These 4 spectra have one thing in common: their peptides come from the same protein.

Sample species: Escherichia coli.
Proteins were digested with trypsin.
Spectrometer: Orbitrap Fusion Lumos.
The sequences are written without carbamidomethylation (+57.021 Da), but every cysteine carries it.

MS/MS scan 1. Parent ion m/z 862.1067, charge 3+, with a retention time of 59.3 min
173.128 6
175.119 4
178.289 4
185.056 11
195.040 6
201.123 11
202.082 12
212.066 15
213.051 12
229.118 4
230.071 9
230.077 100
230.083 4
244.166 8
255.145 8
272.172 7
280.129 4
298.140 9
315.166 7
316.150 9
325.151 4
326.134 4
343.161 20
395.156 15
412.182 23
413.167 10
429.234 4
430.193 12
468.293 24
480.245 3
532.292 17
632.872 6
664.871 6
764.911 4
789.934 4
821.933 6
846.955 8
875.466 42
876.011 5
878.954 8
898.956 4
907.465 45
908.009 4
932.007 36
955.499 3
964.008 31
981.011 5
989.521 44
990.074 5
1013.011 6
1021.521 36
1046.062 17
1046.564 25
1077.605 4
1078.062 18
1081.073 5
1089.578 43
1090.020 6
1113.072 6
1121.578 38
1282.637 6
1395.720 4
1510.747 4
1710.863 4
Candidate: DNISLDLGNNAEAVILREDM(ox)LPR (confidence 99%)
Annotated peaks:
173.128 6 internal IS-CO
175.119 4 y1
178.289 4 ?
185.056 11 ?
195.040 6 ?
201.123 11 internal IS
202.082 12 a2
212.066 15 b2-H2O
213.051 12 b2-NH3
229.118 4 internal LD
230.071 9 ?
230.077 100 b2
230.083 4 ?
244.166 8 ?
255.145 8 y2-NH3
272.172 7 y2
280.129 4 ?
298.140 9 internal SLD-H2O
315.166 7 a3
316.150 9 internal SLD
325.151 4 b3-H2O
326.134 4 b3-NH3
343.161 20 b3
395.156 15 ?
412.182 23 b4-H2O
413.167 10 b4-NH3
429.234 4 internal ISLD
430.193 12 b4
468.293 24 y4-CH4SO
480.245 3 ?
532.292 17 y4
632.872 6 y11-CH4SO^2
664.871 6 y11^2
764.911 4 y13^2
789.934 4 y14-CH4SO^2
821.933 6 y14^2
846.955 8 y15-CH4SO^2
875.466 42 y16-CH4SO^2
876.011 5 ?
878.954 8 y15^2
898.956 4 y16-NH3^2
907.465 45 y16^2
908.009 4 ?
932.007 36 y17-CH4SO^2
955.499 3 y17-NH3^2
964.008 31 y17^2
981.011 5 ?
989.521 44 y18-CH4SO^2
990.074 5 ?
1013.011 6 y18-NH3^2
1021.521 36 y18^2
1046.062 17 y19-CH4SO^2
1046.564 25 y19-CH4SO^2 isotope
1077.605 4 ?
1078.062 18 y19^2
1081.073 5 ?
1089.578 43 y20-CH4SO^2
1090.020 6 ?
1113.072 6 y20-NH3^2
1121.578 38 y20^2
1282.637 6 ?
1395.720 4 ?
1510.747 4 ?
1710.863 4 ?

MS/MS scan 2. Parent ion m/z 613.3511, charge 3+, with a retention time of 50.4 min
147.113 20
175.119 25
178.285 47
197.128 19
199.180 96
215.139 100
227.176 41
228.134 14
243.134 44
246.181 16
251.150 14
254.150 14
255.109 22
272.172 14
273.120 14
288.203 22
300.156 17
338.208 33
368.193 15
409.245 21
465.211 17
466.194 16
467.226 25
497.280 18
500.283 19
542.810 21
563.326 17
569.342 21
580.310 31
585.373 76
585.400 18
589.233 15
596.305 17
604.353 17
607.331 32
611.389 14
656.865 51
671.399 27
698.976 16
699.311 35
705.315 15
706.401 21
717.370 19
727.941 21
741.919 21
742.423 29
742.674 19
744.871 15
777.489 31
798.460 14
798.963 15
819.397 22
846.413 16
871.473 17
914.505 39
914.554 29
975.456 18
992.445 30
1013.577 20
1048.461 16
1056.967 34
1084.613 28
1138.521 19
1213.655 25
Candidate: EILAVVEAVSNEKALPR (confidence 99%)
Annotated peaks:
147.113 20 ?
175.119 25 y1
178.285 47 ?
197.128 19 ?
199.180 96 ?
215.139 100 a2
227.176 41 ?
228.134 14 ?
243.134 44 b2
246.181 16 ?
251.150 14 ?
254.150 14 ?
255.109 22 ?
272.172 14 y2
273.120 14 ?
288.203 22 ?
300.156 17 internal VEA
338.208 33 b3-H2O
368.193 15 ?
409.245 21 b4-H2O
465.211 17 ?
466.194 16 ?
467.226 25 ?
497.280 18 ?
500.283 19 ?
542.810 21 y10^2
563.326 17 ?
569.342 21 ?
580.310 31 ?
585.373 76 ?
585.400 18 ?
589.233 15 ?
596.305 17 ?
604.353 17 ?
607.331 32 y11^2
611.389 14 ?
656.865 51 y12^2
671.399 27 ?
698.976 16 ?
699.311 35 ?
705.315 15 ?
706.401 21 y13^2
717.370 19 ?
727.941 21 ?
741.919 21 y14^2
742.423 29 y14^2 isotope
742.674 19 ?
744.871 15 ?
777.489 31 ?
798.460 14 y15^2
798.963 15 y15^2 isotope
819.397 22 ?
846.413 16 ?
871.473 17 ?
914.505 39 y8
914.554 29 ?
975.456 18 ?
992.445 30 ?
1013.577 20 y9
1048.461 16 ?
1056.967 34 ?
1084.613 28 y10
1138.521 19 ?
1213.655 25 y11

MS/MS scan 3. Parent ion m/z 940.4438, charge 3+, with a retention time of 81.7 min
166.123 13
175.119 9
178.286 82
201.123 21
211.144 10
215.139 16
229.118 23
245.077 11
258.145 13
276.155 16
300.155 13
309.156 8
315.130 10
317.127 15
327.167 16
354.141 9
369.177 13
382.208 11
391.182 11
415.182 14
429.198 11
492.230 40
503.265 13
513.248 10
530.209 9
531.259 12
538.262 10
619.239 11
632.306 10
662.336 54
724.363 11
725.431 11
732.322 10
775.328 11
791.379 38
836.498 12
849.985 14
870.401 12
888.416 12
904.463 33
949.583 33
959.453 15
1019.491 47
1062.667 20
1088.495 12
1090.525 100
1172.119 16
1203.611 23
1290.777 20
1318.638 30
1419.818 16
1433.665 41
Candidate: GVCTLEDLAEQGIDDLADIEGLTDEK (confidence 99%)
Annotated peaks:
166.123 13 ?
175.119 9 ?
178.286 82 ?
201.123 21 internal DL-CO
211.144 10 ?
215.139 16 internal TL
229.118 23 internal DL
245.077 11 internal ED
258.145 13 y2-H2O
276.155 16 y2
300.155 13 internal DLA
309.156 8 ?
315.130 10 internal EQG
317.127 15 b3
327.167 16 ?
354.141 9 ?
369.177 13 ?
382.208 11 ?
391.182 11 y3
415.182 14 internal DDLA
429.198 11 internal EDLA
492.230 40 y4
503.265 13 a5
513.248 10 b5-H2O
530.209 9 ?
531.259 12 b5
538.262 10 ?
619.239 11 ?
632.306 10 ?
662.336 54 y6
724.363 11 ?
725.431 11 ?
732.322 10 ?
775.328 11 b7
791.379 38 y7
836.498 12 ?
849.985 14 ?
870.401 12 b8-H2O
888.416 12 b8
904.463 33 y8
949.583 33 ?
959.453 15 b9
1019.491 47 y9
1062.667 20 ?
1088.495 12 b10
1090.525 100 y10
1172.119 16 ?
1203.611 23 y11
1290.777 20 ?
1318.638 30 y12
1419.818 16 ?
1433.665 41 y13

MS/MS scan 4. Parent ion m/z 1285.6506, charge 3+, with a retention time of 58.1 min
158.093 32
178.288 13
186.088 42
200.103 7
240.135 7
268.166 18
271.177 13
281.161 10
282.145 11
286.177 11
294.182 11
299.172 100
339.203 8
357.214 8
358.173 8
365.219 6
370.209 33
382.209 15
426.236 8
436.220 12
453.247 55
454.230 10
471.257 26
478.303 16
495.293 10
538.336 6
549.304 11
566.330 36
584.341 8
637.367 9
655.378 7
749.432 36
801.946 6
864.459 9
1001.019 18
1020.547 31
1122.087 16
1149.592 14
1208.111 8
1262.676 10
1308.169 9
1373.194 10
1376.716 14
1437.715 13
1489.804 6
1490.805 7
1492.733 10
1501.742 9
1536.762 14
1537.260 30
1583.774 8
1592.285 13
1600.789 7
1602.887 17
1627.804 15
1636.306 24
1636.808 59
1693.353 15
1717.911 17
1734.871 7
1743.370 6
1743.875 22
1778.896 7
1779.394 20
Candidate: NALATIAQAQEESLGDNKPADDLLNLEGVDRDLAFK (confidence 99%)
Annotated peaks:
158.093 32 a2
178.288 13 ?
186.088 42 b2
200.103 7 internal AQ
240.135 7 ?
268.166 18 internal LAT-H2O
271.177 13 a3
281.161 10 b3-H2O
282.145 11 b3-NH3
286.177 11 internal LAT
294.182 11 y2
299.172 100 b3
339.203 8 ?
357.214 8 internal ALAT
358.173 8 internal DNK
365.219 6 y3
370.209 33 b4
382.209 15 ?
426.236 8 ?
436.220 12 ?
453.247 55 b5-H2O
454.230 10 b5-NH3
471.257 26 b5
478.303 16 y4
495.293 10 ?
538.336 6 ?
549.304 11 ?
566.330 36 b6-H2O
584.341 8 b6
637.367 9 b7-H2O
655.378 7 b7
749.432 36 y6
801.946 6 y14^2
864.459 9 y7
1001.019 18 y18^2
1020.547 31 y9
1122.087 16 y20^2
1149.592 14 y10
1208.111 8 y22^2
1262.676 10 y11
1308.169 9 y24^2
1373.194 10 ?
1376.716 14 y12
1437.715 13 b28-H2O^2
1489.804 6 y13
1490.805 7 y13 isotope
1492.733 10 y27-NH3^2
1501.742 9 ?
1536.762 14 y28^2
1537.260 30 y28^2 isotope
1583.774 8 ?
1592.285 13 y29-NH3^2
1600.789 7 y29^2
1602.887 17 y14
1627.804 15 y30-NH3^2
1636.306 24 y30^2
1636.808 59 y30^2 isotope
1693.353 15 ?
1717.911 17 y15
1734.871 7 y32-NH3^2
1743.370 6 y32^2
1743.875 22 y32^2 isotope
1778.896 7 y33^2
1779.394 20 y33^2 isotope

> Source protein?
Transcription termination/antitermination protein NusA (nusA, P0AFF8).

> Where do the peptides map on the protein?
EILAVVEAVSNEKALPR (4-20), DNISLDLGNNAEAVILREDMLPR (148-170), NALATIAQAQEESLGDNKPADDLLNLEGVDRDLAFK (412-447), GVCTLEDLAEQGIDDLADIEGLTDEK (452-477).

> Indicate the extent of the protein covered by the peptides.
21% of the protein: 102 of 495 residues.